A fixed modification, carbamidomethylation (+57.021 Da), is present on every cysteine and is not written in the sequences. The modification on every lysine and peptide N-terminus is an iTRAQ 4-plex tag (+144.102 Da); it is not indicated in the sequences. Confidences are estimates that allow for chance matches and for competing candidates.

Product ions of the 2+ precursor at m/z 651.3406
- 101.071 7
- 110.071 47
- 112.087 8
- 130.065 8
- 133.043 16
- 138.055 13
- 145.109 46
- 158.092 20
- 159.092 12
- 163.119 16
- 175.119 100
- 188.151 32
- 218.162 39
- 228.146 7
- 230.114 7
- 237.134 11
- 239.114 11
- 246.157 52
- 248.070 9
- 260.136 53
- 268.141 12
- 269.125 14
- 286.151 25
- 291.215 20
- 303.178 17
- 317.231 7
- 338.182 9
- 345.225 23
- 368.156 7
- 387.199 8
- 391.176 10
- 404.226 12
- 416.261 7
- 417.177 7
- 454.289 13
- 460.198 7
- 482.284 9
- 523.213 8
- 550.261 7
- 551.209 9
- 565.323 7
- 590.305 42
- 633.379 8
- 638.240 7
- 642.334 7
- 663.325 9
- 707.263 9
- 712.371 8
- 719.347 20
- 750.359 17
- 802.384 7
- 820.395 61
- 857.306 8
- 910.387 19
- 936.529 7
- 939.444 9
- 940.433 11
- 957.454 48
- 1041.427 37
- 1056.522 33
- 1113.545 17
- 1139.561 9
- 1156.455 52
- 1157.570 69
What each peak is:
ion	m/z
y_1	175.119
y_6	820.395
b_1	246.157
y_7	957.454
imm(H)	110.071
whole tag	145.109
y_4	590.305
a_1	218.162
y_8	1056.522
y_2-NH3	286.151
b_2	345.225
y_1-NH3	158.092
y_5	719.347
y_2	303.178
a_3	454.289
imm(W)	159.092
y_3	404.226
int. HT	239.114
int. VH	237.134
y_7-NH3	940.433
int. VHT	338.182
b_3	482.284
y_7-H2O	939.444
b_5	712.371
imm(R-NH3)	112.087
y_3-NH3	387.199
y_6-H2O	802.384
precursor-H2O^2	642.334
b_4-H2O	565.323
int. HTE	368.156
a_2	317.231
imm(Q)	101.071
int. TEW	417.177
int. TQ	230.114
Assignment: TVHTEWTQR, high, 99%
PTMs: only the fixed ones | Calculated mass: 1300.6646 Da | Bonds covered: 8 of 8 | Protein match: Acylamino-acid-releasing enzyme (Apeh, Q8R146) | Species: Mus musculus | Neutral mass: 1300.667 Da

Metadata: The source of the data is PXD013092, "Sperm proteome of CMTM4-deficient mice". The sample under study is from Mus musculus. The proteins were cleaved with trypsin. The instrument used was Q Exactive.